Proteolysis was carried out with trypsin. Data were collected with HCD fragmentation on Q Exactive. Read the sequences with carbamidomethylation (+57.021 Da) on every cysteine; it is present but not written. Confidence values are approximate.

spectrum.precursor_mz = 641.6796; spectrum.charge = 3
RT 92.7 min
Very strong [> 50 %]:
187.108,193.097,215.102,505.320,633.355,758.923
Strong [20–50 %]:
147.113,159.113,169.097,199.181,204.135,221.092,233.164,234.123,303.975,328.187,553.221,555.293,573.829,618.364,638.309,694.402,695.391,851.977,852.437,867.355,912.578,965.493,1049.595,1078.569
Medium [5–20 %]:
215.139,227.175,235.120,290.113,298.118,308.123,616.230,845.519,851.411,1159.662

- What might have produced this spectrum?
  1. GYSVEEVSNLVKPFGGLK | almost certain

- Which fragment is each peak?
  - 147.113: y1
- 159.113: y3++
- 618.364: y6
- 845.519: y8
- 694.402: y13++
- 758.923: y14++
- 851.977: y16++
- 221.092: b2
- 308.123: b3
- 290.113: b3-H2O
- 193.097: a2

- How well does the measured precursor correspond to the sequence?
  By calculation the m/z is 641.6789, which means an error of +1.1 ppm.

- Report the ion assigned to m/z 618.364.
  The annotation at m/z 618.364 is y6, which stands for the last 6 residues (PFGGLK), charge 1+.

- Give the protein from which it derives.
  Zinc finger protein 638 (ZNF638, A0AAA9TB71), residues 1052 to 1069.